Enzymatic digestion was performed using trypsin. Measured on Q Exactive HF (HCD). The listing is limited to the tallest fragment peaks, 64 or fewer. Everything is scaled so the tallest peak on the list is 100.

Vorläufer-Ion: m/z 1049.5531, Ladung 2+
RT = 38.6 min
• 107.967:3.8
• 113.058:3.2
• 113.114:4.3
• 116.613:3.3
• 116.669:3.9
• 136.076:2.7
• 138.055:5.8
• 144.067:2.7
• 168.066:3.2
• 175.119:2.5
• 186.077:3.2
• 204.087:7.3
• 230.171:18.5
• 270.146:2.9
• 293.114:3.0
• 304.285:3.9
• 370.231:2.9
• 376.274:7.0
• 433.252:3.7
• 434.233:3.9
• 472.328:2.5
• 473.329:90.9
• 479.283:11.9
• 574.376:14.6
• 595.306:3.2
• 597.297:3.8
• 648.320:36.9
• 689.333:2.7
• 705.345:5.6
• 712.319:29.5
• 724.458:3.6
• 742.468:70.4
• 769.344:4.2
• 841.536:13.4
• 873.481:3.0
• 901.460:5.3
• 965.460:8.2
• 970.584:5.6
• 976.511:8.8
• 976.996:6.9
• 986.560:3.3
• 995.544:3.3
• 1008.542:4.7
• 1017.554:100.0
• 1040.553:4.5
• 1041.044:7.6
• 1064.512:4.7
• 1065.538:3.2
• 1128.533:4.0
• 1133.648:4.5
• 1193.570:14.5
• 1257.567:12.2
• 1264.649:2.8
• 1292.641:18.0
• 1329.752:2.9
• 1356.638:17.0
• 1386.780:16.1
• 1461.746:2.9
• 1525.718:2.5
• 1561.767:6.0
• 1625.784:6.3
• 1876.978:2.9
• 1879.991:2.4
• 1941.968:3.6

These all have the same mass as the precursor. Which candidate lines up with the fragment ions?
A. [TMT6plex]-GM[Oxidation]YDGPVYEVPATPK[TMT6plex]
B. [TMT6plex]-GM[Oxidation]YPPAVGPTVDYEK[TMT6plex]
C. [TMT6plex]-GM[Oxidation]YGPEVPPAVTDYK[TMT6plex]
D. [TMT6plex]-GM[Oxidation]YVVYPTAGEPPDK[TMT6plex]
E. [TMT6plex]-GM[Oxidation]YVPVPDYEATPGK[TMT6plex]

Choose A, [TMT6plex]-GM[Oxidation]YDGPVYEVPATPK[TMT6plex]. Per candidate, the matched b and y ions number 18 for A, 3 for B, 3 for C, 3 for D and 3 for E.

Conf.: 99%
What each peak is:
* 136.076 = imm. Y
* 230.171 = intact tag
* 270.146 = internal PAT
* 293.114 = internal YE
* 370.231 = b2-CH4SO
* 376.274 = y1
* 434.233 = b2
* 473.329 = y2
* 574.376 = y3
* 597.297 = b3
* 648.320 = b4-CH4SO
* 705.345 = b5-CH4SO
* 712.319 = b4
* 724.458 = y5-H2O
* 742.468 = y5
* 769.344 = b5
* 841.536 = y6
* 901.460 = b7-CH4SO
* 965.460 = b7
* 970.584 = y7
* 1017.554 = parent-CH4SO²⁺
* 1040.553 = parent-H2O²⁺
* 1041.044 = parent-NH3²⁺
* 1128.533 = b8
* 1133.648 = y8
* 1193.570 = b9-CH4SO
* 1257.567 = b9
* 1292.641 = b10-CH4SO
* 1329.752 = y10
* 1356.638 = b10
* 1386.780 = y11
* 1561.767 = b13-CH4SO
* 1625.784 = b13